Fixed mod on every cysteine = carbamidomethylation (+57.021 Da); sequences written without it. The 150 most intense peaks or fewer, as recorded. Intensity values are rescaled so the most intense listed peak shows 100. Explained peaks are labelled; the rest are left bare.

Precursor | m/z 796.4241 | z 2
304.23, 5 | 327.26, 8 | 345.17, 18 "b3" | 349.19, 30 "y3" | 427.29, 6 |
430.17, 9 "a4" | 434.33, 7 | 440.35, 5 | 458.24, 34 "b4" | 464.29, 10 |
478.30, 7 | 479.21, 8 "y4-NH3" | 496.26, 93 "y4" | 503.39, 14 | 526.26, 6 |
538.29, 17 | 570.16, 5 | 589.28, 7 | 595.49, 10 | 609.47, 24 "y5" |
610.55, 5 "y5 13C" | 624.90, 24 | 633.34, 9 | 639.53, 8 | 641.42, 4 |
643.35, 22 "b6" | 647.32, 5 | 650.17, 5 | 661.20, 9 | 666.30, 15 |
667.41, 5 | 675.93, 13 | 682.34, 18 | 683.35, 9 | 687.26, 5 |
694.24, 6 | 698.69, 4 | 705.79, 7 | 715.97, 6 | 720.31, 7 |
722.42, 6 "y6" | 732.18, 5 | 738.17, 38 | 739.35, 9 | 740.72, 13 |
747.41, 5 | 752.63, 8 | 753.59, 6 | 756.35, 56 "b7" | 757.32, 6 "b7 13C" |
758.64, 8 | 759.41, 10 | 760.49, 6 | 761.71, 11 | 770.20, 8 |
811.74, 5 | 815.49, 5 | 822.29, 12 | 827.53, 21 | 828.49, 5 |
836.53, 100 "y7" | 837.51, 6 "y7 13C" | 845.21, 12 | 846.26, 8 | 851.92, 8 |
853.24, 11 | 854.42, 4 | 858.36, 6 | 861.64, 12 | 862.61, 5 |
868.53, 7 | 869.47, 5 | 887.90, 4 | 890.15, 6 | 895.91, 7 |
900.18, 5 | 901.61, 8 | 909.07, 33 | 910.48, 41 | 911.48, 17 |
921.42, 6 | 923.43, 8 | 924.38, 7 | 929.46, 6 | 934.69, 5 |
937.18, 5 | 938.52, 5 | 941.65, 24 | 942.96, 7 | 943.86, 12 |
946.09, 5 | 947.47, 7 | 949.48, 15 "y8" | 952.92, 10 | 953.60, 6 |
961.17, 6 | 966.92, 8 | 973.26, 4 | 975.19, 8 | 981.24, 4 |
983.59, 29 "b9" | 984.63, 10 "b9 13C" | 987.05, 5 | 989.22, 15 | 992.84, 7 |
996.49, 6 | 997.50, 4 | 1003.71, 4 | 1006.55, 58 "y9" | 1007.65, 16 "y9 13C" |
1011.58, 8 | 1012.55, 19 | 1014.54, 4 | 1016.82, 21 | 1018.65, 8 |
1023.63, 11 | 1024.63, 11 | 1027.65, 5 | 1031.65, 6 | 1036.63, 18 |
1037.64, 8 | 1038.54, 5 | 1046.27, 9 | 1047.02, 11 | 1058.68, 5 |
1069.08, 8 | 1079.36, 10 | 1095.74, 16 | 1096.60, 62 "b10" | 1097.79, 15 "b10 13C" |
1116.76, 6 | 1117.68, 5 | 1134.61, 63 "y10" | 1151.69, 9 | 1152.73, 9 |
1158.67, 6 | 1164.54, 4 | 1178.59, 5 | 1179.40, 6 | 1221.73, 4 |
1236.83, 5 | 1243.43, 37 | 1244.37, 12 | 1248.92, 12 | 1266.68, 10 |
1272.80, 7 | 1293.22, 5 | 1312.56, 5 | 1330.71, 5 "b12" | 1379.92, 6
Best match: (+27.99)-TTNIQGINLLFSSR
Confidence: probable
Molecular formula: C69H114N20O23; Mass error: -1.8 ppm; Bond coverage: 10 of 13; Order taken from the database: T1-N3, S13-R14

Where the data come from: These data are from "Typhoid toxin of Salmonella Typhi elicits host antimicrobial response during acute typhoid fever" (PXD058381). The biological material was derived from Homo sapiens. Experimental condition: material: blood plasma, immunodepleted of 14 abundant proteins. Proteolysis: trypsin. Acquisition: CID on LTQ Orbitrap Elite. Fragment masses are of low resolution, good to about 0.5 m/z.